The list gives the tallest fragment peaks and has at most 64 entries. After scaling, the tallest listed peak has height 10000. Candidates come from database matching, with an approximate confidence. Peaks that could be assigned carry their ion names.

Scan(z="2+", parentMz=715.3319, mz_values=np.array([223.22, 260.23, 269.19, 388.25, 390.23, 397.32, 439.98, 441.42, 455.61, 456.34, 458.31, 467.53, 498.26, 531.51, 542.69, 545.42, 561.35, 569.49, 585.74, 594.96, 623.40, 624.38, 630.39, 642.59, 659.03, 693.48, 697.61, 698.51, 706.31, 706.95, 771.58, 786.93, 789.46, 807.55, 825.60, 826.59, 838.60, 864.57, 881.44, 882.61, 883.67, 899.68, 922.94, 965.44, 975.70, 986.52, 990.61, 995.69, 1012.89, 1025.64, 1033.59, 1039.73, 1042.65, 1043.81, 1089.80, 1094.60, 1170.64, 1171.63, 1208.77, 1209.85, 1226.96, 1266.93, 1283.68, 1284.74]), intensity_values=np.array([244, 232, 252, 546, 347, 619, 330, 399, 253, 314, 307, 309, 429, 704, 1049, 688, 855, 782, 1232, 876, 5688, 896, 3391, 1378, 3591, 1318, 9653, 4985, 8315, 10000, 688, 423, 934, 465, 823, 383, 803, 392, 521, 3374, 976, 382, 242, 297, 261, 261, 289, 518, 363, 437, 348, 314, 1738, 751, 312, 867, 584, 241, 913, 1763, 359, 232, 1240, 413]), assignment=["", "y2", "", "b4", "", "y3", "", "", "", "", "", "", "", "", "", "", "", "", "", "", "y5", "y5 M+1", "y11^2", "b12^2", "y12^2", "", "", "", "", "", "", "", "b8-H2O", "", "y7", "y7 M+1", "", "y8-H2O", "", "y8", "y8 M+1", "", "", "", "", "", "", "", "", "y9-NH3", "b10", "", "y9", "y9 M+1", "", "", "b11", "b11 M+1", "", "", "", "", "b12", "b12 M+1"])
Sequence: IGGC[+57.0215]C[+57.0215]GTTPEHIK
Estimated probability: 0.99
Modified residues: carbamidomethylation on C4 and carbamidomethylation on C5
Precursor mass error: +0.2 ppm
From protein: 5-methyltetrahydrofolate-homocysteine methyltransferase (metH, A0A0H3KAS5)
Location: 264-276
Measured neutral mass: 1428.649 Da
Stretches of unproven order: G3-C4, P9-E10

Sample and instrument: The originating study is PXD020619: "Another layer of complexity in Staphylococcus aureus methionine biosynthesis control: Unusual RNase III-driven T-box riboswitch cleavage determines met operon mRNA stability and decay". This one is from Staphylococcus aureus subsp. aureus str. Newman. Protease: trypsin. Fragments were measured at unit resolution, so match them within 0.5 m/z.